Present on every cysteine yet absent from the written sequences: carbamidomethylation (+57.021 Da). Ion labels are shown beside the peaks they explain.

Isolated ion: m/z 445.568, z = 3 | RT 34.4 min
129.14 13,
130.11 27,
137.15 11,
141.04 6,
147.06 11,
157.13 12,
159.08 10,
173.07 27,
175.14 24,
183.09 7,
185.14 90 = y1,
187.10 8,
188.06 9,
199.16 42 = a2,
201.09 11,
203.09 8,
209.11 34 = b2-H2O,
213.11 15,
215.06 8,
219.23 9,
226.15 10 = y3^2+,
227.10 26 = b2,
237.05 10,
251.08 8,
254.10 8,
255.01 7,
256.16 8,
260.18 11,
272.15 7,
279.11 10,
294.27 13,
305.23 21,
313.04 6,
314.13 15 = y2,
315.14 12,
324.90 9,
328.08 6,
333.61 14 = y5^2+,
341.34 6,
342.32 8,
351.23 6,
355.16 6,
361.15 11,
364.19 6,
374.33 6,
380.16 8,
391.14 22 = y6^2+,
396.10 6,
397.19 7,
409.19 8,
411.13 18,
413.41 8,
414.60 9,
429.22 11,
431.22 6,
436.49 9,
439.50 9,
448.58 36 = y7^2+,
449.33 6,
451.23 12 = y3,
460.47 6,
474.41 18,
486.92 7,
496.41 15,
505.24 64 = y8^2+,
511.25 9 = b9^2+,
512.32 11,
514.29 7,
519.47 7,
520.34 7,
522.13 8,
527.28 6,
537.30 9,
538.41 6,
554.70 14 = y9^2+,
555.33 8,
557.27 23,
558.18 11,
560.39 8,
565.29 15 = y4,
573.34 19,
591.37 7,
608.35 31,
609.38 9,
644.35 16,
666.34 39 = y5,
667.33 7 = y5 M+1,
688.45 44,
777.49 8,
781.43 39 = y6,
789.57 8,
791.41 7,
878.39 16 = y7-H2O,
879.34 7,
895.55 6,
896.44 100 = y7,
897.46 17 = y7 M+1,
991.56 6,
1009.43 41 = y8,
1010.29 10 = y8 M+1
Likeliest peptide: ILVLDDTNHER(+10)
Match confidence: 0.99
Alternative assignments: none close
Elemental formula: C50[13C]6H93N13[15N]4O20; Calculated monoisotopic mass: 1333.6865 Da; Share of listed intensity explained: 45%; Bond coverage: 9 of 10; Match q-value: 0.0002; Protein match: 2',3'-cyclic-nucleotide 3'-phosphodiesterase (CNP, P09543); Residues: 118-128; Organism: Homo sapiens; Observed mass: 1333.682 Da; Stretches of unproven order: none

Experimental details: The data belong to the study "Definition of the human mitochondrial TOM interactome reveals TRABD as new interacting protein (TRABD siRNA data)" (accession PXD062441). Source organism: Homo sapiens. Conditions of this sample: strain: HEK293 Flp-In T-REx; material: whole cell lysate; medium: SILAC DMEM high glucose with 10% dialyzed FBS; time: 72 h after siRNA transfection; silac mix: TRABD siRNA versus non-targeting siRNA. For digestion, trypsin was used. MS instrument: Orbitrap Ascend | fragmentation: HCD. The fragment scans are low resolution (about ±0.5 m/z).